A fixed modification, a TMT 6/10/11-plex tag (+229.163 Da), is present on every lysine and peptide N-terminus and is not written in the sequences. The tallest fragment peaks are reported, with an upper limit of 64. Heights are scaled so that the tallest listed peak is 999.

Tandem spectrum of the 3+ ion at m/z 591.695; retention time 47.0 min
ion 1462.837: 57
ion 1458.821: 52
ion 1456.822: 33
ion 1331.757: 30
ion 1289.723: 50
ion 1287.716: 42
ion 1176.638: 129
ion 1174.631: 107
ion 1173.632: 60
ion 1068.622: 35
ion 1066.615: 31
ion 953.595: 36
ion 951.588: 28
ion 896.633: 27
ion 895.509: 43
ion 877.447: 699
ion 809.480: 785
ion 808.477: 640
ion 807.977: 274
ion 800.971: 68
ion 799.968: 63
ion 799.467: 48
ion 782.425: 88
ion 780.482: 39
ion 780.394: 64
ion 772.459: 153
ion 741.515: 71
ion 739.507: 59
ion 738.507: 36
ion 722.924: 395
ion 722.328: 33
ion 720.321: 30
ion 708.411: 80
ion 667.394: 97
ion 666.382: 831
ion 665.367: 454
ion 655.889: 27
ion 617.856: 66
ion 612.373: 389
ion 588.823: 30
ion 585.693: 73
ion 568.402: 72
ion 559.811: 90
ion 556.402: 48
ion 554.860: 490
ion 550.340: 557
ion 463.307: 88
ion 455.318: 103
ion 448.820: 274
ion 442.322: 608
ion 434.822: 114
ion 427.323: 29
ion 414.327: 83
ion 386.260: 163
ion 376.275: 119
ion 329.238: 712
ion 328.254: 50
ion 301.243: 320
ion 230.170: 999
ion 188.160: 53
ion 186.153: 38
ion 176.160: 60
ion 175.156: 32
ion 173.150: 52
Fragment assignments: 376.275 [y1] | 463.307 [y2] | 550.340 [y3] | 665.367 [y4] | 780.394 [y5] | 877.447 [y6] | 617.856 [y7(2+)] | 1331.757 [y8] | 666.382 [y8(2+)] | 722.924 [y9(2+)] | 329.238 [b1] | 442.322 [b2] | 896.633 [b4] | 448.820 [b4(2+)] | 554.860 [b6(2+)] | 612.373 [b7(2+)] | 655.889 [b8(2+)] | 301.243 [a1] | 414.327 [a2] | 585.693 [p-18(3+)] | 427.323 [PK-28 internal] | 455.318 [PK internal] | 568.402 [LPK internal] | 667.394 [PKPD internal] | 782.425 [PKPDD internal] | 230.170 [tag ion]
Peptide matches:
1. VLPKPDDSSK, probability 0.99
Elemental formula: C71[13C]12H140N15[15N]3O23
Calculated monoisotopic mass: 1772.0652 Da
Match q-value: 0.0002
Protein: Ankyrin 2, isoform U (Ank2, M9MRX4)
Neutral mass: 1772.063 Da

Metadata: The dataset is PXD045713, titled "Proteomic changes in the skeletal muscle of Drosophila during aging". Material from Drosophila melanogaster was analysed. The sample: run type: fraction series; strain: w1118; material: thorax (skeletal muscle), male; mixed conditions: age 1 week and 8 weeks; fraction: 1. Digested with trypsin. MS2 spectra: HCD, acquired on Orbitrap Fusion.